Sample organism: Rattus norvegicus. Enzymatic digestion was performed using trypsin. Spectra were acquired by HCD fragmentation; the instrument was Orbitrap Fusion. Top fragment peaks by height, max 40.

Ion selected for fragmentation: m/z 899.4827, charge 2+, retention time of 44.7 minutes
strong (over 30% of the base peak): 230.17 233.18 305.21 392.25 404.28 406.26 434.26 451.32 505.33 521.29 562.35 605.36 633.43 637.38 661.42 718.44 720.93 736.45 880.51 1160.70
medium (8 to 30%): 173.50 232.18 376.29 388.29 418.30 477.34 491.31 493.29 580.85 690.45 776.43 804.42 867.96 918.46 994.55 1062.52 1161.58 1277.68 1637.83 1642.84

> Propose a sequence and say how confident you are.
[+304.2071]-ESPWNGSVGEK[+304.2071]
Match confidence: near certain

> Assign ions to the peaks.
tag ion at 305.21 | a1 at 406.26 | b1 at 434.26 | y1 at 451.32 | a2 at 493.29 | b2 at 521.29 | y2-H2O at 562.35 | y3 at 637.38 | y4-H2O at 718.44 | y4 at 736.45 | a4 at 776.43 | b4 at 804.42 | y6 at 880.51 | b5 at 918.46 | y7 at 994.55 | b7 at 1062.52 | b8 at 1161.58 | y9 at 1277.68

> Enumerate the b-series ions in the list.
b1, b2, b4, b5, b7 and b8.

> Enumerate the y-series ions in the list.
y1, y3, y4, y6, y7 and y9.